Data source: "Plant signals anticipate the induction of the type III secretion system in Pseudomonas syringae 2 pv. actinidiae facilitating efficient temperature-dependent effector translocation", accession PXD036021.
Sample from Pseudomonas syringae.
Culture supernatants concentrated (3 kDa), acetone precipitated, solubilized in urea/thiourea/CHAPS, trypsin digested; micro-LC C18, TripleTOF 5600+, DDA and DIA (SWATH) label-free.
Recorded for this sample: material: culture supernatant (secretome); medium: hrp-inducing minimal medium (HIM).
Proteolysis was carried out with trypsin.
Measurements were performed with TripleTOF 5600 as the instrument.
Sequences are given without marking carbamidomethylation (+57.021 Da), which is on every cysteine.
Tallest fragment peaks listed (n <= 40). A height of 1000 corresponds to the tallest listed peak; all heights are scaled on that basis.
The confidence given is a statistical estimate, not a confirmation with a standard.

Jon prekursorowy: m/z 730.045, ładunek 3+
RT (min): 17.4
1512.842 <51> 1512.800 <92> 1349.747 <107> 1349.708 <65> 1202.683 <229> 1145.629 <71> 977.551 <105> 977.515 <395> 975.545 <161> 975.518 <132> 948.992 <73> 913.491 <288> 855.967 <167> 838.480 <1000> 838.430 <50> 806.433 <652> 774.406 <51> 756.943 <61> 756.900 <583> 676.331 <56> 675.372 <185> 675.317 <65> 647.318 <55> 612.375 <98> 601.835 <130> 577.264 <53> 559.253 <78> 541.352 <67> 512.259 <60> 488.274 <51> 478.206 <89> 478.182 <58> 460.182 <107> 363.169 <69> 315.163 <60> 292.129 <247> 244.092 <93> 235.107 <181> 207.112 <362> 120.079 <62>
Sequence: SFGADVVYFGGLHPEAGPLVR 99%
Mods: none; Formula: C102H150N26O28; Calculated mass: 2187.1113 Da; Bonds covered: 13 of 20; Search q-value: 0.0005; Protein match: ABC transporter substrate-binding protein (YA0595_04815, A0AAW4DUJ3); Organism: Pseudomonas syringae; Measured neutral mass: 2187.113 Da; Residues the ladder does not order: S1-F2, G11-L12, P14-E15, G17-R21
Peak annotations: y5 at 541.352 | y6 at 612.375 | y8 at 838.480 | y9 at 975.545 | y9(2+) at 488.274 | y11 at 1145.629 | y12 at 1202.683 | y12(2+) at 601.835 | y13 at 1349.747 | y13(2+) at 675.372 | y14 at 1512.800 | y14(2+) at 756.900 | y15(2+) at 806.433 | y16(2+) at 855.967 | y17(2+) at 913.491 | y18(2+) at 948.992 | y19(2+) at 977.515 | b2 at 235.107 | b3 at 292.129 | b4 at 363.169 | b6 at 577.264 | b7 at 676.331 | b5-18 at 460.182 | b6-18 at 559.253 | a2 at 207.112 | GAD internal at 244.092 | immonium F at 120.079